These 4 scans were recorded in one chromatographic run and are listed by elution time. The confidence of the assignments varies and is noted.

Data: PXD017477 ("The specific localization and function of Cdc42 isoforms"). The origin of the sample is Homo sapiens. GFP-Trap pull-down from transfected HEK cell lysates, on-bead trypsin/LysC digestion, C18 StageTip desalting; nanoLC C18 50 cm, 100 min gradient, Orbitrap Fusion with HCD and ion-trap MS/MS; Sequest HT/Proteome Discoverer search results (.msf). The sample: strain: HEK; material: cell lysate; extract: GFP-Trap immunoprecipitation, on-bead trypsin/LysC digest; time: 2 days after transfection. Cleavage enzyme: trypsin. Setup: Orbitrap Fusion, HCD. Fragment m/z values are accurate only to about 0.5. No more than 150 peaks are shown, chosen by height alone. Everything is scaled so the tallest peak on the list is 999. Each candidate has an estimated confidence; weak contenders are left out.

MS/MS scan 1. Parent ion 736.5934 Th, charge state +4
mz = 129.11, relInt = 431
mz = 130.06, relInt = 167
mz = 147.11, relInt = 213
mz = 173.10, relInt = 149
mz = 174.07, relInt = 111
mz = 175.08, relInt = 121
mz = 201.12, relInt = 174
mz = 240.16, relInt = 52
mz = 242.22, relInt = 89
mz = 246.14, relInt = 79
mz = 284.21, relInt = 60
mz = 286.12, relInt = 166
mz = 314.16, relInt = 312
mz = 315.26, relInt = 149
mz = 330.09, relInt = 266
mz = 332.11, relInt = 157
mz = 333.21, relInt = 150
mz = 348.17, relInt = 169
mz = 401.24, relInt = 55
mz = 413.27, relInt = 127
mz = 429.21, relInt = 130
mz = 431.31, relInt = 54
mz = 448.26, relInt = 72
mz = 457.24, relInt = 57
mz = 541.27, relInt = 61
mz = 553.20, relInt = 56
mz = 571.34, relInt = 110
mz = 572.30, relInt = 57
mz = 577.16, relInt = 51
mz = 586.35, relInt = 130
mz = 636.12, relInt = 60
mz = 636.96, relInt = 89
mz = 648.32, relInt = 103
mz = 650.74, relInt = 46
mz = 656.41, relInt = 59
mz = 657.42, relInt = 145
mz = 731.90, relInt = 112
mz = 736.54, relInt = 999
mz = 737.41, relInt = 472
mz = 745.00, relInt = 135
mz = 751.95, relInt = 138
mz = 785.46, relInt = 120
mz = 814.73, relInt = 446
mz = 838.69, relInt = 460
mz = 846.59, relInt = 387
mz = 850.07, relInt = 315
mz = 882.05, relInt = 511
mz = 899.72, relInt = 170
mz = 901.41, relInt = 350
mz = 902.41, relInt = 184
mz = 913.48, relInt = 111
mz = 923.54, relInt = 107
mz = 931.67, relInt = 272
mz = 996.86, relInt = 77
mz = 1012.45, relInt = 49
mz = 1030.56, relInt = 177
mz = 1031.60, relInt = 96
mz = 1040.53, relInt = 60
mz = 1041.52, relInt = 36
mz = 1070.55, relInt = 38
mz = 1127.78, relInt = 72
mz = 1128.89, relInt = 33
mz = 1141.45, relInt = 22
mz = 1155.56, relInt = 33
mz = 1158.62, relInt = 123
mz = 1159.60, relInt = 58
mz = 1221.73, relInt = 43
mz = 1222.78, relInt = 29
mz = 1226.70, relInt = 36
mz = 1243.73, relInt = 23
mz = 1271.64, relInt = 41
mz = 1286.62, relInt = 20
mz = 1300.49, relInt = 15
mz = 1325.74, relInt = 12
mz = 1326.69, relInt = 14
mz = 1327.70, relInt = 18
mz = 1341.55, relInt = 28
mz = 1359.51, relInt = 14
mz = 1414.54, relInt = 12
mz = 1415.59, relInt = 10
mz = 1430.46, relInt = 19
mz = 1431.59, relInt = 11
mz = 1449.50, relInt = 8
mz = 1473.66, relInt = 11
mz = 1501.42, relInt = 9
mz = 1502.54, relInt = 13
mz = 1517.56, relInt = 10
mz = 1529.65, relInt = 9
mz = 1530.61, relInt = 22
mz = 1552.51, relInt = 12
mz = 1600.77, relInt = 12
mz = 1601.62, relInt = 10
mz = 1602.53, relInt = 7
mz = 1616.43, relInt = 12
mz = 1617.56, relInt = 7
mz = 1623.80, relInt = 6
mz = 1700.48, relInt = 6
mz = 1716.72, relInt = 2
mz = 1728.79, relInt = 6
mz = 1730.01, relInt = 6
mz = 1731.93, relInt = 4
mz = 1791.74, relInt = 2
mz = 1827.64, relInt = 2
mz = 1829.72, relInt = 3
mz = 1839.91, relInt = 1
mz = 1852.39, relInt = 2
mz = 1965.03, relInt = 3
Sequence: no confident match

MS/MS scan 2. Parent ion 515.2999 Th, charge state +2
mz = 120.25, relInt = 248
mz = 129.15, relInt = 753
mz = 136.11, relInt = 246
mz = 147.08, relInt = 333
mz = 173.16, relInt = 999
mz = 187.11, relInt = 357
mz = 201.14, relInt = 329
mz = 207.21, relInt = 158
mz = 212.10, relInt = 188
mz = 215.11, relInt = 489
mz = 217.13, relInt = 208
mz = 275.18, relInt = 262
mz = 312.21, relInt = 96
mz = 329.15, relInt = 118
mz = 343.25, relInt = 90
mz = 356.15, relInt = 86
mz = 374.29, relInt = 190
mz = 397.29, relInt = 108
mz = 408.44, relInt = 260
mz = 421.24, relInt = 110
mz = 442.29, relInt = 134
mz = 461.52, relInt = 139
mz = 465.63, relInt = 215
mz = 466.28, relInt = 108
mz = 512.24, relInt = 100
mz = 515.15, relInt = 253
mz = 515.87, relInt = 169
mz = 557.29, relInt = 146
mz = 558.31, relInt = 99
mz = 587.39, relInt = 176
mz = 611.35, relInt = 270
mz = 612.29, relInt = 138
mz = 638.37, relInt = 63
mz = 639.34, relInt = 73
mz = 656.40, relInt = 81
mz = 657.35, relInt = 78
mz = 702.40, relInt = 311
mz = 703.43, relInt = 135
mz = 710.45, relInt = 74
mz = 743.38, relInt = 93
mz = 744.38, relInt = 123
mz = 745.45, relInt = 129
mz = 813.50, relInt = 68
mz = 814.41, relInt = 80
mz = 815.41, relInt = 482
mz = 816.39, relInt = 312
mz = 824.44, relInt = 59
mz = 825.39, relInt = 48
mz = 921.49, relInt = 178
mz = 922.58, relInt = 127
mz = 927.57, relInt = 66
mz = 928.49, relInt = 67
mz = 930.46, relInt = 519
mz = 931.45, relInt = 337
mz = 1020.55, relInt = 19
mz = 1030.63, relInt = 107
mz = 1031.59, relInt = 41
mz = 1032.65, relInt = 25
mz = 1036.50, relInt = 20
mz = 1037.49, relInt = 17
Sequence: VDLSPKDKK (fairly confident, 85%); another sequence or form (doubtful, 15%)
Interpreted peaks: 129.15: y1-H2O | 147.08: y1 | 187.11: a2 | 215.11: b2 | 275.18: y2 | 408.44: y7^2 | 442.29: b8^2 | 512.24: b5 | 702.40: y6 | 703.43: y6+i | 815.41: y7 | 816.39: y7+i | 930.46: y8 | 931.45: y8+i

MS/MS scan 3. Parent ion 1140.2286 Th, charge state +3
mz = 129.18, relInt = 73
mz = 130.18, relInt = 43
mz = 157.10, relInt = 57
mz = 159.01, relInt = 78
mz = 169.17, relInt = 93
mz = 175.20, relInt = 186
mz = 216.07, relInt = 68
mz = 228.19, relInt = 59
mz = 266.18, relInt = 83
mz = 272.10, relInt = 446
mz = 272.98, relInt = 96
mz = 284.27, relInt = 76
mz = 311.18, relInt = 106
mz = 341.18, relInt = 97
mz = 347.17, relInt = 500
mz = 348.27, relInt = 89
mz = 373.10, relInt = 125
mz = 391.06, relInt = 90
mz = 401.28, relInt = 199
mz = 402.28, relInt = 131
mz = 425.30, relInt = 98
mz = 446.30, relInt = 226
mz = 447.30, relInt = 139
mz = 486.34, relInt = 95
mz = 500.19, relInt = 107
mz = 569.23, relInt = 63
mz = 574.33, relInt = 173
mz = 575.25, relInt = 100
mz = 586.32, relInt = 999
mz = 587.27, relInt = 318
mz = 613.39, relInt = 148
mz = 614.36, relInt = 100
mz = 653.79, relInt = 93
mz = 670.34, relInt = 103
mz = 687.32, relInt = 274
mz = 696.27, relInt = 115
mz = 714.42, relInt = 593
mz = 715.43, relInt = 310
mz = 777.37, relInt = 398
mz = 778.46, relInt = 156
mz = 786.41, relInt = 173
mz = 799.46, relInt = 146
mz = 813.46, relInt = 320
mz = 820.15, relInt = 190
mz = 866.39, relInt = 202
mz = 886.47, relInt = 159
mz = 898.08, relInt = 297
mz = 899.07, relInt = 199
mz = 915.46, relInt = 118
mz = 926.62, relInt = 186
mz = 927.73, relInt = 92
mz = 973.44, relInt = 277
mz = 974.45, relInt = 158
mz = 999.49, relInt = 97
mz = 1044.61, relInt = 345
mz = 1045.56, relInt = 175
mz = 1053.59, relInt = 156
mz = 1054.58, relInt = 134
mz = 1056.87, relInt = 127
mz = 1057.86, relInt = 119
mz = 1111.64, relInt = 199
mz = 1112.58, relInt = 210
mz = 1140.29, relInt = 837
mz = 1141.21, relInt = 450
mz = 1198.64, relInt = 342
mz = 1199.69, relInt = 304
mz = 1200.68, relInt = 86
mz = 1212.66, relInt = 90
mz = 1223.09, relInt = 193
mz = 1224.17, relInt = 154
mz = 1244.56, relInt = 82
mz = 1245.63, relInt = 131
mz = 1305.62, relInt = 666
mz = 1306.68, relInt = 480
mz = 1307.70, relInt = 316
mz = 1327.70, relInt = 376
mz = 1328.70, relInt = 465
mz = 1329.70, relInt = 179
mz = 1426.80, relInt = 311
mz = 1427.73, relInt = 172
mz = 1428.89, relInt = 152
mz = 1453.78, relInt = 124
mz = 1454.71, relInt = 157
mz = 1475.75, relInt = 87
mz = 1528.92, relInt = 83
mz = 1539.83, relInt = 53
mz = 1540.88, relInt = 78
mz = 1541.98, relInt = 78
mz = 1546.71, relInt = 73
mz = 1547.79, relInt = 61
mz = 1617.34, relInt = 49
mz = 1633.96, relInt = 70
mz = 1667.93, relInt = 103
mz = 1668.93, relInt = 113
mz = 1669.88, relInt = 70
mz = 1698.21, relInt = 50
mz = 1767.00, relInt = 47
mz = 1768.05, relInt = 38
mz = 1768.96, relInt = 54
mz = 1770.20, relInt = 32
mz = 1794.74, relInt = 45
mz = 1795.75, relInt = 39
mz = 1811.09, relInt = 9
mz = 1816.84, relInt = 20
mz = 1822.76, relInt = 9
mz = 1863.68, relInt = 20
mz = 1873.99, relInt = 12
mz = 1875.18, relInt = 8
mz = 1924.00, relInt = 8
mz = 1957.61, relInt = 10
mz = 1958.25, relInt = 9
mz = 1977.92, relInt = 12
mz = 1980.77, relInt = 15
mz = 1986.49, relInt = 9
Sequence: SSSEPAVHAPGTPGNPVSLSTNSSLASSGELVEPR (fairly confident, 90%)
Interpreted peaks: 175.20: y1 or b2 | 272.10: y2 | 373.10: b4-H2O | 391.06: b4 | 401.28: y3 | 500.19: y4 | 613.39: y5 | 777.37: b8-H2O | 778.46: b8-H2O+i | 799.46: y7 | 866.39: b9 | 886.47: y8 | 973.44: y9 | 974.45: y9+i | 1044.61: y10 or b22^2 | 1244.56: y12 | 1546.71: y15 | 1547.79: y15+i | 1633.96: y16 | 1768.96: b19-NH3

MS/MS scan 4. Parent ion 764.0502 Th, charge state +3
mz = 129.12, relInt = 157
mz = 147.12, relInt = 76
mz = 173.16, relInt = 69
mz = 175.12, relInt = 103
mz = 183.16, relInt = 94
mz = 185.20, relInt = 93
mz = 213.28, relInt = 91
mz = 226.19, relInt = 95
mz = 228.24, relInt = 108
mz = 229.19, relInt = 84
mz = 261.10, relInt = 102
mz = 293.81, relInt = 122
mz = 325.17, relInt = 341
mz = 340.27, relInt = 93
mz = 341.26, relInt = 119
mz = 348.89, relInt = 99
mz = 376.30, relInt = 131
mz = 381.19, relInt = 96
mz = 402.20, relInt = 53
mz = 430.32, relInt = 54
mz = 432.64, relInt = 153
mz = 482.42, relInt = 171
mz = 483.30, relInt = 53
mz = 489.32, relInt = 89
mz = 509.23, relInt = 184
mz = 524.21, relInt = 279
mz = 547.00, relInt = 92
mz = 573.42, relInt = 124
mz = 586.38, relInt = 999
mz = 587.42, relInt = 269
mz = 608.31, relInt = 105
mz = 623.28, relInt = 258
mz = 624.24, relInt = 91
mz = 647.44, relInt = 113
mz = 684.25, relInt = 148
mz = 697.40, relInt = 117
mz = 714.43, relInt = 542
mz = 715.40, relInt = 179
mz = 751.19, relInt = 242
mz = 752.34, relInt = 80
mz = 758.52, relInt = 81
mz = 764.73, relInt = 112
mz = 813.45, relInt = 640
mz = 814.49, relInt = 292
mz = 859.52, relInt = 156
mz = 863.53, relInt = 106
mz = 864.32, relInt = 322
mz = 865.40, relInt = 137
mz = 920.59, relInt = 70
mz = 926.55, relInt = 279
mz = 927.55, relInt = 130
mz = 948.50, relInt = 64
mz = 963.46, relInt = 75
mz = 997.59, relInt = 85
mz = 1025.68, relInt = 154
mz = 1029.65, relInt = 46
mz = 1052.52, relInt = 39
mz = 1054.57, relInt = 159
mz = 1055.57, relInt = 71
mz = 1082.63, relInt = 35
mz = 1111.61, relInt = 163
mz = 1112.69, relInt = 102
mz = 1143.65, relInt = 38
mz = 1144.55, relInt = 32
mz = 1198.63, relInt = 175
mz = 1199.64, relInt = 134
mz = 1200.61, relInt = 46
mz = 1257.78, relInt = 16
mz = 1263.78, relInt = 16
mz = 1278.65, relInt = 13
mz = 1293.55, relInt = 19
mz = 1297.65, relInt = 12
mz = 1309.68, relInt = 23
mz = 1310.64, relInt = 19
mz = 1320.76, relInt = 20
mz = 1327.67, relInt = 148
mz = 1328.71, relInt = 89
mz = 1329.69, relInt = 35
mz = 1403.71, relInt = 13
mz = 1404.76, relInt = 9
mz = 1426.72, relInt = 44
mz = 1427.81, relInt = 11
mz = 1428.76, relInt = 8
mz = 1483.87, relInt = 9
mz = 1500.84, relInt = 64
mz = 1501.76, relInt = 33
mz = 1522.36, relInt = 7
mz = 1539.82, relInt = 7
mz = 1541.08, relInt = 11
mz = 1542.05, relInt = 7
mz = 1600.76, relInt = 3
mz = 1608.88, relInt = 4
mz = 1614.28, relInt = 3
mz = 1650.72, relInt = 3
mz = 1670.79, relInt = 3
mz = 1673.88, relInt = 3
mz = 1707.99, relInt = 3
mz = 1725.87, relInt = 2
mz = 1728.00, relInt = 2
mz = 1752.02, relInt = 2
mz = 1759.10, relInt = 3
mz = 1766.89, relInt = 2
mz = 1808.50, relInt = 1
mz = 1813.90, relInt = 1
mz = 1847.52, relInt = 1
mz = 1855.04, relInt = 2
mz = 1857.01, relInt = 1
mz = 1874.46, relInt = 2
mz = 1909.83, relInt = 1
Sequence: unidentified